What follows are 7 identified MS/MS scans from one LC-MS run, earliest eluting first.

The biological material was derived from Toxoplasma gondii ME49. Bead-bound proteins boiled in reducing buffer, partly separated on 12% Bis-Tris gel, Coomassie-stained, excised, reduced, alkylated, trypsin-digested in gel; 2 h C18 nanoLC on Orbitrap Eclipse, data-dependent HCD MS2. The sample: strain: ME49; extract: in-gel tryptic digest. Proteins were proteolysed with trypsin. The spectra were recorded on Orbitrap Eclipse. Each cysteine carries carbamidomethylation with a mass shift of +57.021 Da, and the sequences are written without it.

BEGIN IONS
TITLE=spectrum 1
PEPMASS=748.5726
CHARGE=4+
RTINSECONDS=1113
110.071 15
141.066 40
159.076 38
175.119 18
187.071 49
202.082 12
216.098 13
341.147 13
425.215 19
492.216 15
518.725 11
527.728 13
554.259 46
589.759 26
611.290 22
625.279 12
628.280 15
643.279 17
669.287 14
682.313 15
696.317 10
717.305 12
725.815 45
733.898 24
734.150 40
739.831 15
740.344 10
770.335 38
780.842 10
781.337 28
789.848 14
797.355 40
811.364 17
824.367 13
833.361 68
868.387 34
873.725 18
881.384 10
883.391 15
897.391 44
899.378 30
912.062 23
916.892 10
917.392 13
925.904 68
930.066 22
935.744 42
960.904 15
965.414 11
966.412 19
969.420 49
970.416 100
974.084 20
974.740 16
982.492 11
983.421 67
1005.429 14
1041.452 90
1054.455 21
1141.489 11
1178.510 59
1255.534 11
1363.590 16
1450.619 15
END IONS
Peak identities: y1 +R = 175.12, y3 +SY = 425.22, y4 +E = 554.26, y5 +D = 669.29, y6 +T = 770.34, y7 +E = 899.38, y8 +A = 970.42, y9 +A = 1041.45, y10 +H = 1178.51, y10²⁺ = 589.76, y12 +GQ = 1363.59, y13 +S = 1450.62, y13²⁺ = 725.82, y14²⁺ +Q = 789.85, y15²⁺ +S = 833.36, y17²⁺ +GA = 897.39, y18²⁺ +G = 925.90, y19²⁺ +S = 969.42, y26³⁺ = 873.73, y27³⁺ +D = 912.06, y28³⁺ +A = 935.74, y29³⁺ +D = 974.08, b2 +AD = 187.07, b6 = 643.28, b8 +PA = 811.36, b9 +G = 868.39, b10 +D = 983.42, b10²⁺ = 492.22, b11 +A = 1054.46, b11²⁺ = 527.73, b12 +S = 1141.49, b14 +GG = 1255.53, y13-NH3²⁺ = 717.31, y14-H2O²⁺ = 780.84, y14-NH3²⁺ = 781.34, y18-H2O²⁺ = 916.89, y18-NH3²⁺ = 917.39, y19-NH3²⁺ = 960.90, b10-H2O = 965.41, b11-H2O²⁺ = 518.73, a2 = 159.08, internal-SGG = 202.08, internal-SQ = 216.10, internal-PAGD = 341.15, imm H = 110.07
Candidate: ADADNRPAGDASGGASQSGQHAAETDESYR
Confidence: confident, 99%
Modifications: none
Calculated mass: 2990.2623 Da
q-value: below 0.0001
Measured neutral mass: 2990.261 Da

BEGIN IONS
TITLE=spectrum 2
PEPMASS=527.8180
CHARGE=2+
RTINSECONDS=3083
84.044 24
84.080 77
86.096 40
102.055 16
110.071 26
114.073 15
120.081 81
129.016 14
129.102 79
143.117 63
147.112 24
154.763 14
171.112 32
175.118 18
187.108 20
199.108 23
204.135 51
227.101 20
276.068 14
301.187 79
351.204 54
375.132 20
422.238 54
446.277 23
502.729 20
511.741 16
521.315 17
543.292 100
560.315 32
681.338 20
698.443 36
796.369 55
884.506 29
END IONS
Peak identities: y1 +K = 147.11, y2 +G = 204.14, y3 +P = 301.19, y9 = 884.51, b2 +AV = 171.11, y1-H2O = 129.10, y2-NH3 = 187.11, a2 = 143.12, imm K-NH3 = 84.08, imm L/I = 86.10
Candidate: AVSVANIVPGK
Confidence: probable, 90%
Modifications: none
Calculated mass: 1053.6182 Da
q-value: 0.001
Measured neutral mass: 1053.621 Da

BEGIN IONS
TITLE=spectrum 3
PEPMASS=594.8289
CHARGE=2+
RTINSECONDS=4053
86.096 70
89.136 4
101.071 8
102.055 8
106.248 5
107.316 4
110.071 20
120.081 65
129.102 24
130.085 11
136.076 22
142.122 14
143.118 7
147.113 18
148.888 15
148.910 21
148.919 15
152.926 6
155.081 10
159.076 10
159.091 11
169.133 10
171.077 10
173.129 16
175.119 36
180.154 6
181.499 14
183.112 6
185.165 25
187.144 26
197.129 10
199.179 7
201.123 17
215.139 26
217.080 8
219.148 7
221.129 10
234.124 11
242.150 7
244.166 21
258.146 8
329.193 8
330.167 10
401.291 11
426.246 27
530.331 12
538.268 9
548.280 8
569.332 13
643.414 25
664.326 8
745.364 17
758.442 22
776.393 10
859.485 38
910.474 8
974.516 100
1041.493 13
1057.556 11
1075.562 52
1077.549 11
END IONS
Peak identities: y1 +R = 175.12, y3 +II = 401.29, y4 +E = 530.33, y5 +L = 643.41, y6 +D = 758.44, y7 +T = 859.49, y8 +D = 974.52, y9 +T = 1075.56, b2 +LT = 215.14, b3 +D = 330.17, y9-H2O = 1057.56, b2-H2O = 197.13, a2 = 187.14, internal-TD = 217.08, imm L/I = 86.10, imm E = 102.06
Candidate: LTDTDLEIIR
Confidence: confident, 99%
Modifications: none
Calculated mass: 1187.6398 Da
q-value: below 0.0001
Measured neutral mass: 1187.643 Da

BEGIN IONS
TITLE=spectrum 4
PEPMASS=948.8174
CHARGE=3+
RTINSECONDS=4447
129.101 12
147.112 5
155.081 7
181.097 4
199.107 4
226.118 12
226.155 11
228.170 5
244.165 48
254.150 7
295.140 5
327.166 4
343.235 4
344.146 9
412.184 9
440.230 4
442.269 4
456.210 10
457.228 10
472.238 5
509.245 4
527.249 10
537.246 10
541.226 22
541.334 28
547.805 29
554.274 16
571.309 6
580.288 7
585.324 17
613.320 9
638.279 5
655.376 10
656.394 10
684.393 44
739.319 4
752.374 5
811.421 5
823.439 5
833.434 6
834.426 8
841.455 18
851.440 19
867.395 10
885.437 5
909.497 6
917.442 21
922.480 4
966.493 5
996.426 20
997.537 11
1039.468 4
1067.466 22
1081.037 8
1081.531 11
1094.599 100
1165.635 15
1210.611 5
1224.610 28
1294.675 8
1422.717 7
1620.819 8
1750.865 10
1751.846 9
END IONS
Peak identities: y1 +K = 147.11, y2 +P = 244.17, y3 +V = 343.24, y5 +PT = 541.33, y6 +N = 655.38, y7 +W = 841.46, y9 +GV = 997.54, y10 +P = 1094.60, y10²⁺ = 547.81, y11 +A = 1165.64, y12 +E = 1294.68, y16 = 1620.82, y21²⁺ = 1081.04, b2 +VK = 228.17, b4 +VD = 442.27, b5 +E = 571.31, b6 +I = 684.39, b8 +PQ = 909.50, b11 +GEE = 1224.61, b13 +PT = 1422.72, b17 = 1750.87, y1-H2O = 129.10, y2-H2O = 226.16, y7-H2O = 823.44, b5-NH3 = 554.27, a6 = 656.39, internal-PG = 155.08, internal-PT-H2O = 181.10, internal-PT = 199.11, internal-PQ = 226.12, internal-PGV = 254.15, internal-PTGA = 327.17, internal-VDE = 344.15, internal-PQGE = 412.18, internal-PGVW = 440.23, internal-PTGAE = 456.21, internal-VDEI = 457.23, internal-KVDE = 472.24, internal-PTGAEA = 527.25, internal-PQGEE = 541.23, internal-PQGEEP = 638.28, y21²⁺ iso1 = 1081.53
Candidate: VKVDEIPQGEEPTGAEAPGVWNPTVPK
Confidence: confident, 99%
Modifications: none
Calculated mass: 2843.4341 Da
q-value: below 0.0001
Measured neutral mass: 2843.430 Da

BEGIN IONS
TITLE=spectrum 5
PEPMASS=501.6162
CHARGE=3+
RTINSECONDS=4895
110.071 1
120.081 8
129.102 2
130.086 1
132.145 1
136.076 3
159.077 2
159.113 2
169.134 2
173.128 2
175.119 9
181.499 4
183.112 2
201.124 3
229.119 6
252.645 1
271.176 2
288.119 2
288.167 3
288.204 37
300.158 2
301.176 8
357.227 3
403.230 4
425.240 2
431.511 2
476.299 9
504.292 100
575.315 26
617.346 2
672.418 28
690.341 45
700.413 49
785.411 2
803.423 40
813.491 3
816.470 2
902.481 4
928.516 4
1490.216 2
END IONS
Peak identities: y1 +R = 175.12, y2 +L = 288.20, y3 +D = 403.23, y5 +AT = 575.32, y6 +D = 690.34, y7 +L = 803.42, b3 +RLS = 357.23, b4 +F = 504.29, b5²⁺ +P = 301.18, b6 +V = 700.41, b7 +L = 813.49, b8 +D = 928.52, y2-NH3 = 271.18, y7-H2O = 785.41, a4 = 476.30, a6 = 672.42, internal-LS-CO = 173.13, internal-LS-H2O = 183.11, internal-LS = 201.12, internal-LD = 229.12, internal-DAT = 288.12, internal-PVLD = 425.24, imm F = 120.08
Candidate: RLSFPVLDATDLR
Confidence: confident, 99%
Modifications: none
Calculated mass: 1501.8253 Da
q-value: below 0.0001
Measured neutral mass: 1501.827 Da

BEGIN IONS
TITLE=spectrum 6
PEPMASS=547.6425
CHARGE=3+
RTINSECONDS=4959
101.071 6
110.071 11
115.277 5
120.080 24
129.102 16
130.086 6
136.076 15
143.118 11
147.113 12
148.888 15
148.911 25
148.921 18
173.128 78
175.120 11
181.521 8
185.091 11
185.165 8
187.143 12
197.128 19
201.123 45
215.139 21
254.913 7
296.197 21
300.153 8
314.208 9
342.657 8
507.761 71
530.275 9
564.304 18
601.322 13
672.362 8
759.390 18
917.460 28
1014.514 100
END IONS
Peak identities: y1 +R = 175.12, y5 = 601.32, y6 +A = 672.36, y7 +S = 759.39, y9 +SA = 917.46, y10 +P = 1014.51, y10²⁺ = 507.76, y11²⁺ +L = 564.30, b2 +SL = 201.12, b3 +L = 314.21, b3-H2O = 296.20, a2 = 173.13, internal-PS = 185.09, internal-LT-CO = 187.14, internal-LT-H2O = 197.13, internal-LT = 215.14, imm H = 110.07, imm F = 120.08
Candidate: SLLTVLPSASAAFAHR
Confidence: confident, 99%
Modifications: none
Calculated mass: 1639.9046 Da
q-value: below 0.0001
Measured neutral mass: 1639.906 Da

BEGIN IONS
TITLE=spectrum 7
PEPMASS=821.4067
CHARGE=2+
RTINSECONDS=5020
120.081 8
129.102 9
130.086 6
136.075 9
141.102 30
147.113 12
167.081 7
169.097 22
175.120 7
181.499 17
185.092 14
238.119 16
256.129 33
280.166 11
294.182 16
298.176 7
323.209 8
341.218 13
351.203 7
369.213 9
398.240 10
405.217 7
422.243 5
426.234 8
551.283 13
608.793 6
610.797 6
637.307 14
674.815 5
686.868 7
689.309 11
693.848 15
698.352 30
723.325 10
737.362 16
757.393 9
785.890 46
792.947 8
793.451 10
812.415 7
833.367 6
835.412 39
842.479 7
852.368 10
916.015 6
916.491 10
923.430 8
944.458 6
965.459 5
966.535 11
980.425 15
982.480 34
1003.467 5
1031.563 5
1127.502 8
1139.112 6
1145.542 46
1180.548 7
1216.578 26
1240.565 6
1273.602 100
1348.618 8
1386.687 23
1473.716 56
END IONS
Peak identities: y1 +K = 147.11, y2 +F = 294.18, y3 +Q = 422.24, y4 +E = 551.28, y5 +F = 698.35, y6 +H = 835.41, y7 +F = 982.48, y8 +Y = 1145.54, y9 +A = 1216.58, y9²⁺ = 608.79, y10 +G = 1273.60, y10²⁺ = 637.31, y11 +L = 1386.69, y11²⁺ = 693.85, y12 +S = 1473.72, y12²⁺ = 737.36, y13²⁺ +P = 785.89, b2 +AP = 169.10, b3 +S = 256.13, b4 +L = 369.21, b5 +G = 426.23, b9 = 944.46, b12²⁺ +FEQ = 674.82, y1-H2O = 129.10, y1-NH3 = 130.09, y3-NH3 = 405.22, y7-NH3 = 965.46, b3-H2O = 238.12, b4-H2O = 351.20, a2 = 141.10, a4 = 341.22, a5 = 398.24, internal-PS-H2O = 167.08, internal-PS = 185.09, internal-PSL-H2O = 280.17, internal-PSL = 298.18, imm F = 120.08, imm Y = 136.08
Candidate: APSLGAYFHFEQFK
Confidence: confident, 99%
Modifications: none
Calculated mass: 1640.7987 Da
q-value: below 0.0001
Measured neutral mass: 1640.799 Da